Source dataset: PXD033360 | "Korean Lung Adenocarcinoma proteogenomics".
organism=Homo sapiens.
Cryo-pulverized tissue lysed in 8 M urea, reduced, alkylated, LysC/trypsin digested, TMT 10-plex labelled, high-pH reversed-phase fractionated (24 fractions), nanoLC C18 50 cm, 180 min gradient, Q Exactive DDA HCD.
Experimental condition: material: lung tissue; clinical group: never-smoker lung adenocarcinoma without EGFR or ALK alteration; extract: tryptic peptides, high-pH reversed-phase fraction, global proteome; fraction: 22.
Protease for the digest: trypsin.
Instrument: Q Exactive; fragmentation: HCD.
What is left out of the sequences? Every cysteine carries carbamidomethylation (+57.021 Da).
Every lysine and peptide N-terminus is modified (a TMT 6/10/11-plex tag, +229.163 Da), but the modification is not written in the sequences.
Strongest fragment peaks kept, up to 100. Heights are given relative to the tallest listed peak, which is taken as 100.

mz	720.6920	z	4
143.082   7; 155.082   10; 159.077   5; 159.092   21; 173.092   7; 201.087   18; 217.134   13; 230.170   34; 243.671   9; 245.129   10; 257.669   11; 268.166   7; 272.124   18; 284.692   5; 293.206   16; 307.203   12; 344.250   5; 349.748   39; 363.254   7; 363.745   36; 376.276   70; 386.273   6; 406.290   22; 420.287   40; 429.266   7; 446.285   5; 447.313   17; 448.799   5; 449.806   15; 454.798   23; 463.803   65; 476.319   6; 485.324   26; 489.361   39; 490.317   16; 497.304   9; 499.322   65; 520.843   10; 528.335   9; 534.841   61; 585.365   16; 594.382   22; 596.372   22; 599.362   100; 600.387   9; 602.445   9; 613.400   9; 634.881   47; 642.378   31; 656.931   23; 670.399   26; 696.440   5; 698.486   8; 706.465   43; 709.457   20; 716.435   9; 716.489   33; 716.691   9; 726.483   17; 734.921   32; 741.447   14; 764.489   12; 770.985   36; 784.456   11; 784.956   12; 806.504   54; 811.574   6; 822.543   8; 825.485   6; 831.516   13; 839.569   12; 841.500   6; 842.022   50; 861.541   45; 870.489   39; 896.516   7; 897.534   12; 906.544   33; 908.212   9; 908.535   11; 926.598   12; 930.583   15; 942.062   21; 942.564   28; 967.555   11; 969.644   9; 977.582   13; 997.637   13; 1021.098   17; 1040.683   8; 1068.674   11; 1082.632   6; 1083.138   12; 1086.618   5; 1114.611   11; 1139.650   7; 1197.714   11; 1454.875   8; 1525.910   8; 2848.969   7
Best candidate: RQVLLSAAEAAEVILRVDNIIK
Conf.: confident
Theoretical neutral mass: 2878.7374 Da | Precursor error: +0.5 ppm | Matched intensity: 72% | Cleavages seen: 21 of 21 | Organism: Homo sapiens
Explained peaks:
* 376.276 = y1
* 489.361 = y2
* 602.445 = y3
* 716.489 = y4
* 831.516 = y5
* 930.583 = y6
* 600.387 = y8++
* 656.931 = y9++
* 706.465 = y10++
* 770.985 = y11++
* 806.504 = y12++
* 842.022 = y13++
* 906.544 = y14++
* 942.062 = y15++
* 977.582 = y16++
* 1021.098 = y17++
* 386.273 = b1
* 257.669 = b2++
* 613.400 = b3
* 307.203 = b3++
* 726.483 = b4
* 363.745 = b4++
* 839.569 = b5
* 420.287 = b5++
* 926.598 = b6
* 463.803 = b6++
* 997.637 = b7
* 499.322 = b7++
* 1068.674 = b8
* 534.841 = b8++
* 1197.714 = b9
* 599.362 = b9++
* 634.881 = b10++
* 670.399 = b11++
* 734.921 = b12++
* 784.456 = b13++
* 897.534 = b15++
* 1082.632 = b18++
* 1139.650 = b19++
* 497.304 = b2-NH3
* 596.372 = b3-NH3
* 709.457 = b4-NH3
* 822.543 = b5-NH3
* 454.798 = b6-H2O++
* 490.317 = b7-H2O++
* 698.486 = a4
* 811.574 = a5
* 969.644 = a7
* 1040.683 = a8
* 716.435 = prec-NH3++++
* 143.082 = internal AA
* 159.077 = internal SA
* 173.092 = internal AE-CO
* 201.087 = internal AE
* 272.124 = internal AAE
* 230.170 = intact tag
* 716.691 = prec-NH3++++ isotope
* 784.956 = b13++ isotope
* 942.564 = y15++ isotope
* 1083.138 = b18++ isotope
Another precursor seems to contribute: AAGVNVEPFWPGLFAK, 3+, precursor 721.08. Ions: b3 429.266, y2 447.313, b4 528.335, y3 594.382, b5 642.378, b6 741.447, y5 764.489, y6 861.541, b7 870.489, b9 1114.611